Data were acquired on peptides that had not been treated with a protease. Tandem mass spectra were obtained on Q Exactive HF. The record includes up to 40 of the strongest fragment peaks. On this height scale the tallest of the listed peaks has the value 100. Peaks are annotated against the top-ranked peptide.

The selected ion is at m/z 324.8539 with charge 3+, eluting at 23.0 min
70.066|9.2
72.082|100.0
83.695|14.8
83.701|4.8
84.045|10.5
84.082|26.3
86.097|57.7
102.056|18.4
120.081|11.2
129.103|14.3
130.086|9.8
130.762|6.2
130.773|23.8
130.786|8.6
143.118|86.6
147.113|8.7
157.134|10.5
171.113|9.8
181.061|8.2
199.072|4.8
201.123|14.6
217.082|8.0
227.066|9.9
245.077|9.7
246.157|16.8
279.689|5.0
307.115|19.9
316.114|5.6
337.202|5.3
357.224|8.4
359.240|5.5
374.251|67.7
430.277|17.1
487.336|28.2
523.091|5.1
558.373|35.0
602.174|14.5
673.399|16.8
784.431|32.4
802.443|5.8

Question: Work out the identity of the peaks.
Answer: 72.082: imm(V) | 84.045: imm(E-H2O) | 84.082: imm(K-NH3) | 86.097: imm(L/I) | 102.056: imm(E) | 129.103: y1-H2O | 130.086: y1-NH3 | 143.118: a2 | 147.113: y1 | 171.113: b2 | 217.082: int(ED-CO) | 227.066: int(ED-H2O) | 245.077: int(ED) | 279.689: y5 2+ | 316.114: int(EDA) | 337.202: y6 2+ | 357.224: y3-NH3 | 374.251: y3 | 487.336: y4 | 558.373: y5 | 673.399: y6 | 784.431: y7-H2O | 802.443: y7

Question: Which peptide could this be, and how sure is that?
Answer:
  AVEDAIARK, 99%